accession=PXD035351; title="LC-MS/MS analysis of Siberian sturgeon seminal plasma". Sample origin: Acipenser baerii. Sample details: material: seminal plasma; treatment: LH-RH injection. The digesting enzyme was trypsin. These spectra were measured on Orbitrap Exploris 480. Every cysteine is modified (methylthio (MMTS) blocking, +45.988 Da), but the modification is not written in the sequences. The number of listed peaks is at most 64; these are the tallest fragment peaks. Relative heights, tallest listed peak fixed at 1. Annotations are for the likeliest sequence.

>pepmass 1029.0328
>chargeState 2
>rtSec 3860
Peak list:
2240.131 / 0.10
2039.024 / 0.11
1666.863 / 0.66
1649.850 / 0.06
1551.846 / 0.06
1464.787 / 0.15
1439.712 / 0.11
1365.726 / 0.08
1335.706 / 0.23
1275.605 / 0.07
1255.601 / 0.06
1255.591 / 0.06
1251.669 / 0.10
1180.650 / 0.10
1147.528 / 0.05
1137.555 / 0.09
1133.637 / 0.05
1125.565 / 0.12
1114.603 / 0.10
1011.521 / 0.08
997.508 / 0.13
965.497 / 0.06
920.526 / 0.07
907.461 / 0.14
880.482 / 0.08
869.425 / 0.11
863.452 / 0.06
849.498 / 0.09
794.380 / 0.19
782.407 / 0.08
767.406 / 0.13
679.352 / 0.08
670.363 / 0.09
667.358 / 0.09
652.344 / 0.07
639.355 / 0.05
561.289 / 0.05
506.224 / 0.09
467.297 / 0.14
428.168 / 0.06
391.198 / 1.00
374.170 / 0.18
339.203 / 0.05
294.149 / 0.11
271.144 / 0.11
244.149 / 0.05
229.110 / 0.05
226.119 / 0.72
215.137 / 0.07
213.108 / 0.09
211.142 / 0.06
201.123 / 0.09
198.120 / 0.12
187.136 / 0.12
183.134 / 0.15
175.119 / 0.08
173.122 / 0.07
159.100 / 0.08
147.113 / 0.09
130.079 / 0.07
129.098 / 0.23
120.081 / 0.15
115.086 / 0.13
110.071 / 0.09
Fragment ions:
y2 294.149
y3 391.198
y4 506.224
y16^2 863.452
b2 201.123
b7 670.363
b11 1180.650
b12 1251.669
b13 1365.726
b14 1464.787
b15 1551.846
b16 1666.863
y3-NH3 374.170
b7-H2O 652.344
b15-H2O^2 767.406
b16-NH3 1649.850
internal PIGA 339.203
internal PIGAK 467.297
internal PWVANV 667.358
F immonium 120.081
Suggested sequence: VTMPIGAKPWVANVSDPQF (prob. 99%)
PTMs: none; Precursor mass error: +2.8 ppm; Share of listed intensity explained: 42%; Bond coverage: 10 of 18; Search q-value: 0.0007; Precursor neutral mass: 2056.051 Da; Order taken from the database: V1-T2, P4-A7, K8-V11, Q18-F19